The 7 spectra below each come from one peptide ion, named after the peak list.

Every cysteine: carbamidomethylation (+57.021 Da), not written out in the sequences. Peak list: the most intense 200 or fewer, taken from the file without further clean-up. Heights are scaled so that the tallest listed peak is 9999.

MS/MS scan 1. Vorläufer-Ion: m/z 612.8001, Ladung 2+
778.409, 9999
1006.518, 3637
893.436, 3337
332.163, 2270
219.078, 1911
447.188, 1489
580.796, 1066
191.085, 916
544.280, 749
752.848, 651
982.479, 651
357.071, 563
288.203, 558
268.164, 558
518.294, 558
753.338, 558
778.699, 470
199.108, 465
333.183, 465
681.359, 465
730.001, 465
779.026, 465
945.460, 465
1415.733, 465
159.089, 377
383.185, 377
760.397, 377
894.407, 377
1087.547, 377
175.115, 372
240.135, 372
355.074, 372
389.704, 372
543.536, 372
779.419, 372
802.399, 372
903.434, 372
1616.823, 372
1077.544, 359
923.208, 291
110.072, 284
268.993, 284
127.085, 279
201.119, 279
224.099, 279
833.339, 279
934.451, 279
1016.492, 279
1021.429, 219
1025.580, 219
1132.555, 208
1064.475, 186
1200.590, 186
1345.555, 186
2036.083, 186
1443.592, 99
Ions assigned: y2 +LR = 288.203, y4 +TE = 518.294, y5 +Y = 681.359, y6 +P = 778.409, y6++ = 389.704, y7 +D = 893.436, y8 +L = 1006.518, y9 +A = 1077.544, b2 +M[Oxidation]A = 219.078, b3 +L = 332.163, b4 +D = 447.188, y6-H2O = 760.397, b3-CH4SO = 268.164, a2 = 191.085, precursor-CH4SO++ = 580.796, y6 M+1 = 779.419
Sequence: M[Oxidation]ALDPYTELR
Certainty: confident, 99%
Also possible: -
Elemental formula: C53H85N13O18S | Calculated mass: 1223.5856 Da | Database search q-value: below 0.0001 | Observed mass: 1223.586 Da | Stretches of unproven order: T7-E8, L9-R10

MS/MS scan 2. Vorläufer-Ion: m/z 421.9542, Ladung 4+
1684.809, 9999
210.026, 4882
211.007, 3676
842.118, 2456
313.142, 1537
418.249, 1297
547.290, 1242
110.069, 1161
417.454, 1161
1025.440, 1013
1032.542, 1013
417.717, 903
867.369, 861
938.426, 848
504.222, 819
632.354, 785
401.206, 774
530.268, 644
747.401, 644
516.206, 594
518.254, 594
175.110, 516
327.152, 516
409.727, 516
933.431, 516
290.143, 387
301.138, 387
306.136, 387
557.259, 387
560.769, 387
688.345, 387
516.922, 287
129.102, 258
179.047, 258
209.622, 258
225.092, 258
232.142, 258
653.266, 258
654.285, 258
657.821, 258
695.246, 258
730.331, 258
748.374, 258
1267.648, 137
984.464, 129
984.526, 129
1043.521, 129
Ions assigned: y2 +DR = 290.143, y3 +K = 418.249, y3++ = 209.622, y4 +E = 547.290, y6 +SL = 747.401, y7++ +A = 409.727, y9 +VD = 1032.542, b7 = 867.369, b8 +A = 938.426, b9 +S = 1025.440, y4-NH3 = 530.268, y7-NH3++ = 401.206, y11-H2O++ = 657.821, b9-H2O++ = 504.222, b10-H2O++ = 560.769, precursor-H2O++++ = 417.454, precursor = 1684.809, H immonium = 110.069
Sequence: HSQYHVDASLEKDR
Certainty: probable, 90%
Also possible: -
Elemental formula: C71H109N23O25 | Calculated mass: 1683.7965 Da | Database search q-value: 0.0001 | Observed mass: 1683.788 Da | Stretches of unproven order: H1-H5, V6-D7, D13-R14

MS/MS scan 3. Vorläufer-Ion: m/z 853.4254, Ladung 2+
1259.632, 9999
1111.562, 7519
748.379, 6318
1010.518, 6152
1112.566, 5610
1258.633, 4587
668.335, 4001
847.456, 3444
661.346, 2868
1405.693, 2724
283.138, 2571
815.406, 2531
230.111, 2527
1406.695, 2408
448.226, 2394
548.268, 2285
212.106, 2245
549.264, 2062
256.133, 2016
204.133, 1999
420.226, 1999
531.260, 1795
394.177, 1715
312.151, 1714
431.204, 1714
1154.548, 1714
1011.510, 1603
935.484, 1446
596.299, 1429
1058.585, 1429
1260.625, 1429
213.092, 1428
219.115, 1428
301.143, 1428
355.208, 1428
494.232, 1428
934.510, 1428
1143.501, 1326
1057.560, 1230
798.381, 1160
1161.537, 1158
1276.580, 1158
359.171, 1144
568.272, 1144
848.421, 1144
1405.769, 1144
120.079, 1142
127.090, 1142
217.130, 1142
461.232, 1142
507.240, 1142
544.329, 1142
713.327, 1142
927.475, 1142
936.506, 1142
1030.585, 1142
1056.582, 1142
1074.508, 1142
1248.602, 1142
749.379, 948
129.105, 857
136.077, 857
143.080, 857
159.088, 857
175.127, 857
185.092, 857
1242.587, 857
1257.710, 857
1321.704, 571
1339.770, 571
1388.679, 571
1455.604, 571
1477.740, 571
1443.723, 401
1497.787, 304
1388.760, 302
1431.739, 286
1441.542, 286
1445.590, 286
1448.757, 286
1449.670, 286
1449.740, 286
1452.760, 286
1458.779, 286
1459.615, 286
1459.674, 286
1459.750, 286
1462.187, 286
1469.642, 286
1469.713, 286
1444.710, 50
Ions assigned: y2 +GK = 204.133, y4 +QE = 461.232, y5 +S = 548.268, y6 +L = 661.346, y7 +S = 748.379, y8 +V = 847.456, y9 +Y = 1010.518, y10 +T = 1111.562, y11 +F = 1258.633, y12 +F = 1405.693, b2 +AA = 143.080, b3 +S = 230.111, b4 +A = 301.143, b5 +F = 448.226, y12-NH3 = 1388.679, y13-NH3 = 1459.674, b3-H2O = 212.106, b4-H2O = 283.138, F immonium = 120.079, Y immonium = 136.077, y7 M+1 = 749.379, y10 M+1 = 1112.566, y12 M+1 = 1406.695
Sequence: AASAFFTYVSLSQEGK
Certainty: confident, 99%
Also possible: -
Elemental formula: C78H116N18O25 | Calculated mass: 1704.8359 Da | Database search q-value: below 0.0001 | Observed mass: 1704.836 Da | Stretches of unproven order: Q13-E14, G15-K16

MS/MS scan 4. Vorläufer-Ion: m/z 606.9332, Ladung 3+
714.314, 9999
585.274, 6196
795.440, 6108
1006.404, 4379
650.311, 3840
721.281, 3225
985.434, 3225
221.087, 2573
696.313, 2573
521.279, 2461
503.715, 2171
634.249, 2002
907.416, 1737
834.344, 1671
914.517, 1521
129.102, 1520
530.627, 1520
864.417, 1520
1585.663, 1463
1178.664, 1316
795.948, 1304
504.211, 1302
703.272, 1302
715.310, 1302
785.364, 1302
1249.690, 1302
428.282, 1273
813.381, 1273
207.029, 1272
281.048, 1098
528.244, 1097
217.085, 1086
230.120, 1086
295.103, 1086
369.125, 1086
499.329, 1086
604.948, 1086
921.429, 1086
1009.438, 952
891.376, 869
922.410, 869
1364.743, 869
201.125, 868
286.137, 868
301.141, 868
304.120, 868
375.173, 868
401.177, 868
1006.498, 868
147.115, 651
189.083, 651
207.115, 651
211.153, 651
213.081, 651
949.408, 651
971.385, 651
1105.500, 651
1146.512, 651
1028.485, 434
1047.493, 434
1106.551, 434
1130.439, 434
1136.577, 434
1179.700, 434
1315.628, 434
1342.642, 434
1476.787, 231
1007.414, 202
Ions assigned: y1 +K = 147.115, y4 +SFM[Oxidation] = 528.244, y5 +G = 585.274, y6 +E = 714.314, y7 +V = 813.381, y9 +GD = 985.434, b5 = 634.249, b6 +S = 721.281, b8 +LG = 891.376, b9 +D = 1006.404, b9++ = 503.715, b10 +V = 1105.500, y1-H2O = 129.102, y6-CH4SO = 650.311, y6-H2O = 696.313, y9-CH4SO = 921.429, b6-H2O = 703.272, SL internal = 201.125, b9 M+1 = 1007.414
Sequence: CDKETSLGDVEGSFM[Oxidation]K
Certainty: confident, 99%
Also possible: -
Elemental formula: C74H119N19O30S2 | Calculated mass: 1817.7812 Da | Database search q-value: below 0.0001 | Observed mass: 1817.778 Da | Stretches of unproven order: C1-T5, S13-M15

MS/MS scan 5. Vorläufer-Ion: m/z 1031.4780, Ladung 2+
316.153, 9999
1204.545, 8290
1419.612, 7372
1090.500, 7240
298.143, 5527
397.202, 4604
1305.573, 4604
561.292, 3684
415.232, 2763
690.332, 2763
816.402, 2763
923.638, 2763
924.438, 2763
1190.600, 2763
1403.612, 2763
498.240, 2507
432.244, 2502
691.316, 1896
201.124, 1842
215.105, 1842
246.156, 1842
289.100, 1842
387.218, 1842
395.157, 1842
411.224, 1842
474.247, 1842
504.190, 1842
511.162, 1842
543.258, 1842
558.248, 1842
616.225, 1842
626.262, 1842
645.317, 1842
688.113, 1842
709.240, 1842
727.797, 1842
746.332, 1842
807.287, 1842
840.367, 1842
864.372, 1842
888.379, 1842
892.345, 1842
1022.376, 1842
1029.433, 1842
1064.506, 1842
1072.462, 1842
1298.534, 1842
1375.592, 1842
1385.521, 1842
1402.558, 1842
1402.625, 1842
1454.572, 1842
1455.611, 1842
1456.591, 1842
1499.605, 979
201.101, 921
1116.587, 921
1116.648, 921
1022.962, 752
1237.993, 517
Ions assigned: y2 +AR = 246.156, y3 +W = 432.244, y4 +E = 561.292, y5 +E = 690.332, y9 = 1090.500, y10 +N = 1204.545, y11 +T = 1305.573, y12 +N = 1419.612, y16++ = 924.438, b2 +DV = 215.105, b3 +T = 316.153, y7-NH3 = 888.379, y12-NH3 = 1402.625, b3-H2O = 298.143, precursor-NH3++ = 1022.962, VT internal = 201.124
Sequence: DVTVLDNTNGQNTEEWAR
Certainty: probable, 90%
Also possible: -
Elemental formula: C85H132N26O34 | Calculated mass: 2060.9399 Da | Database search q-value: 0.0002 | Observed mass: 2060.941 Da | Stretches of unproven order: D1-V2, V4-D6, G10-T13, A17-R18

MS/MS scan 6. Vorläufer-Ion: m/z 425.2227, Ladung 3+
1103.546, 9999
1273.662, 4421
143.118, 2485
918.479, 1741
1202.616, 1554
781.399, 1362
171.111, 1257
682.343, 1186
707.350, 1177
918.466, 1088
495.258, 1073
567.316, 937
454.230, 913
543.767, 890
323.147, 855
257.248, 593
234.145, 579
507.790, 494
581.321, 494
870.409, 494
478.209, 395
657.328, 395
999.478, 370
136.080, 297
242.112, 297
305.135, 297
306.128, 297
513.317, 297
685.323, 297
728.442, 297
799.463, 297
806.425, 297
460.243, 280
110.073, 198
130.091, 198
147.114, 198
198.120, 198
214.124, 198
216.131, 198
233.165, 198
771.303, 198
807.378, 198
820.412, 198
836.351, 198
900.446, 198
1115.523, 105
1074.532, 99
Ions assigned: y1 +K = 147.114, y2 +S = 234.145, y4 +GY = 454.230, y5 +L = 567.316, y6 +D = 682.343, y7 +V = 781.399, y8 +H = 918.466, y9++ +A = 495.258, y10 +N = 1103.546, y11 +V = 1202.616, b2 +AV = 171.111, b7 = 707.350, y2-H2O = 216.131, y8-H2O = 900.446, y10-NH3++ = 543.767, a2 = 143.118, NAH internal = 323.147, H immonium = 110.073
Sequence: AVNAHVDLGYSK
Certainty: confident, 99%
Also possible: -
Elemental formula: C56H88N16O18 | Calculated mass: 1272.6463 Da | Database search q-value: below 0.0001 | Observed mass: 1272.646 Da | Stretches of unproven order: G9-Y10

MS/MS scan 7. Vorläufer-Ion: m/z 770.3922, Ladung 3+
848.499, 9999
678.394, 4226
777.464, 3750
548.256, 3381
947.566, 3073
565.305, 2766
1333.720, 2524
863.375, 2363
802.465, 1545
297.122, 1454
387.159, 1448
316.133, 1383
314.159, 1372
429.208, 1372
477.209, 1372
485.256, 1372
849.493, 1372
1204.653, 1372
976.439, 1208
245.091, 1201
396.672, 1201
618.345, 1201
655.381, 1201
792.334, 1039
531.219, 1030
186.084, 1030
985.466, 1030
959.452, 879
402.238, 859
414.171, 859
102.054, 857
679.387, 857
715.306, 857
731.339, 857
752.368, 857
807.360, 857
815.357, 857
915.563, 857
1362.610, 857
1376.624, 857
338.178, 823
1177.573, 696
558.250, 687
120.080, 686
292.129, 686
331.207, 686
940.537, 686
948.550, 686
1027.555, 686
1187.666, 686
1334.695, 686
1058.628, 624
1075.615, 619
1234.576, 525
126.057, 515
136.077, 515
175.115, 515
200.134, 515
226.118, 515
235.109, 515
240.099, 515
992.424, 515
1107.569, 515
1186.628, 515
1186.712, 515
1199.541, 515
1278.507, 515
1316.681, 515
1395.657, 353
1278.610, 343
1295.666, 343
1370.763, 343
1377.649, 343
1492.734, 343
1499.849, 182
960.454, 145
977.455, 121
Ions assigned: y3 +GVR = 331.207, y4 +A = 402.238, y5 +Y = 565.305, y6 +I = 678.394, y7 +V = 777.464, y8 +A = 848.499, y9 +V = 947.566, y10 +Q = 1075.615, y11 +E = 1204.653, y12 +E = 1333.720, b2 +QG = 186.084, b4 +QY = 477.209, b5 +A = 548.256, b7 +PM[Oxidation] = 792.334, b8 +A = 863.375, b9 +I = 976.439, b12 +EEQ = 1362.610, y11-NH3 = 1187.666, y12-NH3 = 1316.681, y14-H2O = 1499.849, b3-NH3 = 297.122, b5-NH3 = 531.219, YA internal = 235.109, QY internal = 292.129, APM[Oxidation] internal = 316.133, E immonium = 102.054, Y immonium = 136.077
Sequence: QGQYAPM[Oxidation]AIEEQVAVIYAGVR
Certainty: confident, 99%
Also possible: -
Elemental formula: C102H161N27O32S | Calculated mass: 2308.1522 Da | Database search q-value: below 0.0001 | Observed mass: 2308.155 Da | Stretches of unproven order: Q1-G2, Q3-Y4, P6-M7, G19-R21

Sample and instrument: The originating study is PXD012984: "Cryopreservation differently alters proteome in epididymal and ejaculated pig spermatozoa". Species sampled: Sus scrofa domesticus. Sperm pellets extracted in urea/thiourea/CHAPS buffer, cleaned by 1D SDS-PAGE, in-gel trypsin digestion; nanoLC C18 180 min gradient on TripleTOF 5600, data-dependent acquisition for the spectral library and SWATH for quantification. The sample: material: spermatozoa. Protease for the digest: trypsin. The data come from TripleTOF 5600.